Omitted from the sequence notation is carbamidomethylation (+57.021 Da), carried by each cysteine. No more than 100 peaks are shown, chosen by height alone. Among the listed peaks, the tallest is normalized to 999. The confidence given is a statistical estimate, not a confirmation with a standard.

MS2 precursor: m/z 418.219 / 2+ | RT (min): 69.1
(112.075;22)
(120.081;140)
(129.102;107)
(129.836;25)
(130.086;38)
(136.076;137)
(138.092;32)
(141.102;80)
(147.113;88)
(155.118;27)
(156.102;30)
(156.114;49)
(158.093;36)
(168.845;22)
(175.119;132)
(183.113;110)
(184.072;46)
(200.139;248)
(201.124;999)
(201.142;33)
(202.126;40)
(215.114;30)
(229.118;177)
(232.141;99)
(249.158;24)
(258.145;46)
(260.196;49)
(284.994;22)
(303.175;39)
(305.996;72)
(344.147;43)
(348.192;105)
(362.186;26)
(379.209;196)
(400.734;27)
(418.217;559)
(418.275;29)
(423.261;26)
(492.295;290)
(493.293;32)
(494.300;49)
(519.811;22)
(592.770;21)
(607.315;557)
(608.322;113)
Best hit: DLDLFGR (confidence 99%)
Mods: none; Calculated monoisotopic mass: 834.4236 Da; Share of listed intensity explained: 67%; Backbone bonds with an ion: 5 of 6; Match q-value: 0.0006; Protein match: DNA mismatch repair ATPase MutS (CD630_34080, Q180Q6); Protein positions: 119-125; Organism: Clostridioides difficile; Neutral mass: 834.423 Da; Stretches of unproven order: D1-L2
Fragment assignments:
  120.08 imm. F
  158.09 y1-NH3+
  175.12 y1+
  201.12 a2+
  202.13 a2+ iso1
  215.11 y2-NH3+
  229.12 b2+
  232.14 y2+
  344.15 b3+
  362.19 y3-NH3+
  379.21 y3+
  418.22 precursor++
  492.30 y4+
  607.32 y5+
  608.32 y5+ iso1

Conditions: Origin (species): Clostridioides difficile 630. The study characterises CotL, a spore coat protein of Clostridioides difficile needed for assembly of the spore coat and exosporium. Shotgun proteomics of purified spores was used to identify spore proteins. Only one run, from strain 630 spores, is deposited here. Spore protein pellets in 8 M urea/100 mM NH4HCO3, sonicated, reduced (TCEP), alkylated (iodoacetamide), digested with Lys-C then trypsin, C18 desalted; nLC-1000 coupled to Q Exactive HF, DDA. Conditions of this sample: strain: 630; material: spores; extract: total spore proteins, urea 8 M. Peptides were generated by digestion with trypsin. The spectra come from Q Exactive HF, and fragmentation was by HCD.